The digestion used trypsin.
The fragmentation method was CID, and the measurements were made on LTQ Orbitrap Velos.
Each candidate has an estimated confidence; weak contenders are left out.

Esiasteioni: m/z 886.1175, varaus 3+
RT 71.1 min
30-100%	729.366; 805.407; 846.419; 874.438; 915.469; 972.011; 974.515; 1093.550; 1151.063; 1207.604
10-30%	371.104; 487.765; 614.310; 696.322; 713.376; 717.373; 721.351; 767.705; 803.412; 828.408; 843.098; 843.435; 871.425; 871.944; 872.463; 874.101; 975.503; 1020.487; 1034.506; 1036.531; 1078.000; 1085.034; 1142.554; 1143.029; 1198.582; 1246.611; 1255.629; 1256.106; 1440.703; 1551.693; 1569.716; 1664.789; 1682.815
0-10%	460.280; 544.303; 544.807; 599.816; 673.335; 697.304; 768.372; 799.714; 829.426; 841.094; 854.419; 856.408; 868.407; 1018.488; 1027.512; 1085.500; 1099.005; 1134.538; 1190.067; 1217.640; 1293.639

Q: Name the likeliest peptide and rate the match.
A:
1. ELIN[Deamidated]NELSHFLEEIKEQEVVDK, fairly high, 95%

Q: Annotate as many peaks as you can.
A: 1151.063 y19 2+ | 972.011 y16 2+ | 805.407 y20 3+ | 1207.604 y20 2+ | 846.419 y7 | 915.469 y15 2+ | 974.515 y8 | 1093.550 y18 2+ | 1036.531 y17 2+ | 696.322 b6-H2O | 843.435 y21 3+ 13C | 871.944 y14 2+ | 1255.629 b21 2+ | 1246.611 b21-H2O 2+ | 1664.789 b14-H2O | 803.412 y13 2+ | 1085.034 y18-NH3 2+ | 487.765 y8 2+ | 1198.582 b10 | 717.373 y6 | 1142.554 y19-NH3 2+ | 843.098 y21 3+ | 1440.703 b12 | 1034.506 b17 2+ | 828.408 y7-H2O | 1682.815 b14 | 1569.716 b13 | 697.304 b6-NH3 | 599.816 y10-H2O 2+ | 460.280 y4 | 544.807 y9 2+ 13C | 544.303 y9 2+ | 673.335 y11 2+ | 1293.639 b11-H2O | 1027.512 y17-H2O 2+